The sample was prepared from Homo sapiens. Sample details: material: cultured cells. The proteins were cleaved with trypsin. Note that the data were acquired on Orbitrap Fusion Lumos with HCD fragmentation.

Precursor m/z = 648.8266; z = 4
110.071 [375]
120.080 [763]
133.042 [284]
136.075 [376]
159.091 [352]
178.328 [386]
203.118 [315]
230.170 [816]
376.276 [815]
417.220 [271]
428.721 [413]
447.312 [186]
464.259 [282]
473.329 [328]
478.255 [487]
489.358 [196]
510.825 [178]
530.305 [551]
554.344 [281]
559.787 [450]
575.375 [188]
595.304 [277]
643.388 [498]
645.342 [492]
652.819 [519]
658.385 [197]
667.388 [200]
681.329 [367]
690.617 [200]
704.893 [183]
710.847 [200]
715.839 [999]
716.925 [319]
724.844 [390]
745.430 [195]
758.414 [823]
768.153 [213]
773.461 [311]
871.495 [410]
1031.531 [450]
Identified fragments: 110.071 = imm H, 120.080 = imm F, 133.042 = imm C(cam), 136.075 = imm Y, 230.170 = cleaved tag, 417.220 = y3, 428.721 = b5^2+, 478.255 = b6^2+, 530.305 = y4, 559.787 = b7^2+, 595.304 = b8^2+, 643.388 = y5, 645.342 = b3, 652.819 = b9^2+, 681.329 = b10^2+, 715.839 = b11-H2O^2+, 724.844 = b11^2+, 758.414 = y6, 871.495 = y7, 1031.531 = y8
Peptide: (tmt)-MFHPNVYADGSIC(cam)LDILQNR
Estimated probability: 99%
Mods: a TMT 6/10/11-plex tag on the N-terminus and carbamidomethylation on C13; Formula: C111[13C]4H179N30[15N]O33S2; Calculated mass: 2591.2828 Da; Precursor error: -2.1 ppm; Intensity explained: 64%; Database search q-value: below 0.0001; Precursor neutral mass: 2591.277 Da; Residues the ladder does not order: M1-H3, P4-N5, Q18-R20